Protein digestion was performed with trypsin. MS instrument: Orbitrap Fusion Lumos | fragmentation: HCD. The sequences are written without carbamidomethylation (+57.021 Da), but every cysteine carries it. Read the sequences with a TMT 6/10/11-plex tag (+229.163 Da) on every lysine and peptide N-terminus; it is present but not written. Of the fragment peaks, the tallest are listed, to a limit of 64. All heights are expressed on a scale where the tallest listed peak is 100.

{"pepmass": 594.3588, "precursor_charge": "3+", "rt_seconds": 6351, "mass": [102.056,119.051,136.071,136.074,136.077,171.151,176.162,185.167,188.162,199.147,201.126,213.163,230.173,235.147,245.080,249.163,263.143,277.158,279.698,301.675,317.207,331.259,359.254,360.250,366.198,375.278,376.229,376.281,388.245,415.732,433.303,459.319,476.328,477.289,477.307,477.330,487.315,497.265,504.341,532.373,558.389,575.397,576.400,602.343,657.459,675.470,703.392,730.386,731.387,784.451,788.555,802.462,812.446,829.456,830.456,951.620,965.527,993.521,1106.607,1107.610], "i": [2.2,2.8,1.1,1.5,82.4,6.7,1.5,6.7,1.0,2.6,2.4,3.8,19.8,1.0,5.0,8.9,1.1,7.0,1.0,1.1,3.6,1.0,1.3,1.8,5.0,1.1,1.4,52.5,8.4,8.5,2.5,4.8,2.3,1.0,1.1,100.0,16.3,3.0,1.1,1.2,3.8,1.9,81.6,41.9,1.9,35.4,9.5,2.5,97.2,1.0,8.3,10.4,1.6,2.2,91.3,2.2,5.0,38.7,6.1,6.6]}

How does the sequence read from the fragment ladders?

The neutral mass calculated from the precursor m/z 594.3588 and charge 3+ is 1780.055 Da.

Here is the y series, read from the C-terminus and starting from water plus a proton (19.018):
y1 376.281: +357.263 = K(+229.16)
y2 477.330: +101.049 = T
y3 576.400: +99.070 = V
y4 675.470: +99.070 = V
y5 788.555: +113.085 = L/I
y6 951.620: +163.065 = Y
Remainder from the last y ion to MH+: 829.44 = unidentified residues

b series | from N-terminus | start H+ (1.007):
b1 317.207: +316.200 = S with the terminal +229.16
b2 388.245: +71.038 = A
b3 487.315: +99.070 = V
b4 602.343: +115.028 = D
b5 731.387: +129.044 = E
b6 830.456: +99.069 = V
b7 993.521: +163.065 = Y
b8 1106.607: +113.086 = L/I

The peptide assignment is SAVDEVYLVVTK, for which the calculated mass is 1780.039 Da. Note that the steps do not separate L from I.

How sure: 99%
Fragment matches:
- 477.33: y2
- 731.39: b5
- 830.46: b6
- 136.08: immonium Y
- 576.40: y3
- 376.28: y1
- 602.34: b4
- 993.52: b7
- 675.47: y4
- 230.17: whole tag
- 487.32: b3
- 802.46: a6
- 703.39: a5
- 249.16: internal YL-CO
- 388.25: b2
- 788.56: y5
- 277.16: internal YL
- 185.17: internal LV-CO
- 171.15: internal VV-CO
- 1107.61: b8 M+1
- 1106.61: b8
- 245.08: internal DE
- 965.53: a7
- 459.32: a3
- 213.16: internal LV
- 558.39: y3-H2O
- 317.21: b1
- 199.15: internal VV
- 201.13: internal VT
- 951.62: y6
- 102.06: immonium E
- 657.46: y4-H2O
- 360.25: a2
- 812.45: b6-H2O
- 376.23: internal VYL
- 359.25: y1-NH3
- 263.14: internal VY
- 235.15: internal VY-CO
- 279.70: y3-H2O²⁺